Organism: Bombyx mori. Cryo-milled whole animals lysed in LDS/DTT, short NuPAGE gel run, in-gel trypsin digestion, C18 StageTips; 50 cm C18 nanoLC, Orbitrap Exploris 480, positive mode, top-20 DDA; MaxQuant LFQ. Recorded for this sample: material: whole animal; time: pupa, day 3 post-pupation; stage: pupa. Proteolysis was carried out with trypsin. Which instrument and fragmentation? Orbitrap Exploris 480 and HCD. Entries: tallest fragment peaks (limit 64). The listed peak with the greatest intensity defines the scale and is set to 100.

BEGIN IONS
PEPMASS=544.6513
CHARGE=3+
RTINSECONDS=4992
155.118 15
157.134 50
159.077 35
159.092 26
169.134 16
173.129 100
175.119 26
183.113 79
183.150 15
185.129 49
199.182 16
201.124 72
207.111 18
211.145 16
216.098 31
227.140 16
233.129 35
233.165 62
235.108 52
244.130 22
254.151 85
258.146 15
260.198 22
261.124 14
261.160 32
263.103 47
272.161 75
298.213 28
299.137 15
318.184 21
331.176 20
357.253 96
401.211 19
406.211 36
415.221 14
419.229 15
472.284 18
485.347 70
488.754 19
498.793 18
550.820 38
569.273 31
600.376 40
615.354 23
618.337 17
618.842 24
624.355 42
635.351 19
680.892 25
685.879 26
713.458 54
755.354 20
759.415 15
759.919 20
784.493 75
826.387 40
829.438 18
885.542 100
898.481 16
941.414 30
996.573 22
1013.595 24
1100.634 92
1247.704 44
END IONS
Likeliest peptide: LSALFSQTALDKPLK [99%]
Modified residues: none | Chemical formula: C75H126N18O22 | Precursor error: +1.6 ppm | Matched intensity: 70% | Backbone bonds with an ion: 12 of 14 | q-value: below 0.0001 | From protein: Aminopeptidase (101743240, I3VR81) | Protein's organism: Bombyx mori | Observed mass: 1630.932 Da | Residues the ladder does not order: L1-S2, L14-K15
Annotation:
m/z 157.134: int. AL-CO
m/z 159.077: int. SA
m/z 173.129: a2
m/z 183.113: b2-H2O
m/z 183.150: int. PL-CO
m/z 185.129: int. AL
m/z 201.124: b2
m/z 207.111: int. FS-CO
m/z 211.145: int. PL
m/z 216.098: int. SQ
m/z 233.165: int. LF-CO
m/z 235.108: int. FS
m/z 244.130: int. DK
m/z 254.151: b3-H2O
m/z 260.198: y2
m/z 261.160: int. LF
m/z 272.161: b3
m/z 357.253: y3
m/z 419.229: int. SALF
m/z 485.347: y4
m/z 498.793: y9-NH3²⁺
m/z 550.820: y10²⁺
m/z 600.376: y5
m/z 615.354: y11-H2O²⁺
m/z 624.355: y11²⁺
m/z 680.892: y12²⁺
m/z 713.458: y6
m/z 784.493: y7
m/z 885.542: y8
m/z 996.573: y9-NH3
m/z 1013.595: y9
m/z 1100.634: y10
m/z 1247.704: y11